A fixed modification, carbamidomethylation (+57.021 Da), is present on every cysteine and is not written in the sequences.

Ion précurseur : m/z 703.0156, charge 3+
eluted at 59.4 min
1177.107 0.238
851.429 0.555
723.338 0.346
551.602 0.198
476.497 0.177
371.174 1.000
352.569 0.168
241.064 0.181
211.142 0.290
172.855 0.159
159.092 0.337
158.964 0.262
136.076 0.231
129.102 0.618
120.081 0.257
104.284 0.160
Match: CPLLVDSEGWVKAQYEGR
How sure: 60%
Neutral mass: 2106.025 Da
Explained peaks: 723.338 is y_6+ | 851.429 is y_7+ | 371.174 is b_3+ | 211.142 is internal PL | 136.076 is immonium Y | 159.092 is immonium W

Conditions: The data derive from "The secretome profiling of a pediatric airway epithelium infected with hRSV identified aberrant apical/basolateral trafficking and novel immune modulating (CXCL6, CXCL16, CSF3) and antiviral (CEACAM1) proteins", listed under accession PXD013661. Biological source: Homo sapiens. Sample details: material: well-differentiated pediatric bronchial epithelial cell culture secretome; time: 96 hours post-infection. Peptides were generated by digestion with trypsin. Precursors were fragmented using HCD; instrument: Q Exactive.